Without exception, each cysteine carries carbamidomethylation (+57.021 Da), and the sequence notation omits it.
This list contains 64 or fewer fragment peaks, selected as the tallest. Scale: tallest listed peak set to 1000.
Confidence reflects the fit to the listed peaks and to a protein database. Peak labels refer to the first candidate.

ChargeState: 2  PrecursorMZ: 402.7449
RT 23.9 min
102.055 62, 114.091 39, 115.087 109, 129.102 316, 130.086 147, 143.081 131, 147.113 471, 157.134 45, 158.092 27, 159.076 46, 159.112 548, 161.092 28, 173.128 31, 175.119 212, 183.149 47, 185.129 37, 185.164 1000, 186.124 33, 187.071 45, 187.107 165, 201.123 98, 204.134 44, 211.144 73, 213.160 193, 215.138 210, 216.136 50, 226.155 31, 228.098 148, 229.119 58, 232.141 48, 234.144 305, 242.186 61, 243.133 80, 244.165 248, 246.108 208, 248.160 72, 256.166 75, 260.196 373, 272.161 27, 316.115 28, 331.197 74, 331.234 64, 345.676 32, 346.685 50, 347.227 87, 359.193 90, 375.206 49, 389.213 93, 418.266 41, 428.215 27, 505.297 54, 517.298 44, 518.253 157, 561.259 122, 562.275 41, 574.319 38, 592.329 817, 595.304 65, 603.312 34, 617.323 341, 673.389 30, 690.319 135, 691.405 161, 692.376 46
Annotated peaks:
147.11,y1 +K
234.14,y2 +S
347.23,y3 +I
418.27,y4 +A
505.30,y5 +S
592.33,y6 +S
213.16,b2 +LV
129.10,y1-H2O
130.09,y1-NH3
216.14,y2-H2O
201.12,y4-NH3 2+
574.32,y6-H2O
673.39,y7-H2O
185.16,a2
157.13,internal AI-CO
159.08,internal SA
159.11,internal VS-CO
185.13,internal AI
187.11,internal VS
228.10,internal SSA-H2O
246.11,internal SSA
272.16,internal SAI
359.19,internal SSAI
Best candidate: LVSSAISK
Match confidence: confident
Other candidates: none
Modifications: none
Theoretical neutral mass: 803.4753 Da
Mass error: -0.0 ppm
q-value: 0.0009
Precursor neutral mass: 803.475 Da
Order not shown by the fragments: L1-V2

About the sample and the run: Sample species: Marchantia polymorpha. Conditions of this sample: run type: fraction series; material: thallus with rhizoids; pooled conditions: Tak-1, Tak-2, Mpfer-1, Mpmri-1; extract: strong cation exchange fractionation; fraction: SCX fraction 5. Proteins were digested with trypsin. Run on Q Exactive Plus, fragmented with HCD.